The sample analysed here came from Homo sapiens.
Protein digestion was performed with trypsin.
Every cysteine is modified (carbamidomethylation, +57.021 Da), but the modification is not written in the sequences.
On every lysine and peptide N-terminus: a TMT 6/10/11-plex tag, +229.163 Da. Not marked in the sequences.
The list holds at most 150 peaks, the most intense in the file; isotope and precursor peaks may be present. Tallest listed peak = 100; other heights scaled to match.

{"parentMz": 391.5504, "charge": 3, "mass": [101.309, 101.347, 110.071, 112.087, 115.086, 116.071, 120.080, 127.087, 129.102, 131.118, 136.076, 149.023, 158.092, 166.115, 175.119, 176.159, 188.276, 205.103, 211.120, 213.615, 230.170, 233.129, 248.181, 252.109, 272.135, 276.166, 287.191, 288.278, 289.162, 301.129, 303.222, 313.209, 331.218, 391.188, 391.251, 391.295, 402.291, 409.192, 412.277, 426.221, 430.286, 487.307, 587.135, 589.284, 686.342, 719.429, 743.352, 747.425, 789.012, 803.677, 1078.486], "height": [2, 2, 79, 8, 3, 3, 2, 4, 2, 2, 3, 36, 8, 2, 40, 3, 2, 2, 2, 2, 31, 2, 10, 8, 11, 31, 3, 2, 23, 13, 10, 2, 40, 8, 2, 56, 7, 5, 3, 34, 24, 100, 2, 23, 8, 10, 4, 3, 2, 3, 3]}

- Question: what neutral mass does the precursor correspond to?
  1171.629 Da = 3 × (m/z − 1.00728).

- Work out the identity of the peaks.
  175.119 = y1; 289.162 = y2; 426.221 = y3; 213.615 = y3^2; 589.284 = y4; 686.342 = y5; 743.352 = y6; 331.218 = b1; 430.286 = b2; 487.307 = b3; 747.425 = b5; 158.092 = y1-NH3; 272.135 = y2-NH3; 409.192 = y3-NH3; 205.103 = y3-NH3^2; 412.277 = b2-H2O; 303.222 = a1; 402.291 = a2; 719.429 = a5; 252.109 = int. HN; 301.129 = int. YH; 110.071 = imm H; 112.087 = imm R-NH3; 136.076 = imm Y; 230.170 = tag ion

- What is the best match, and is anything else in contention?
  1) TVGPYHNR, confident

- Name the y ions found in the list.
  y1, y2, y3, y4, y5 and y6.

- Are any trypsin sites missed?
  It has none.

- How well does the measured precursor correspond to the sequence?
  The m/z calculates to 391.5506, so the error is -0.6 ppm.

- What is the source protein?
  Transmembrane 9 superfamily member 3 (TM9SF3, Q9HD45), residues 47 to 54.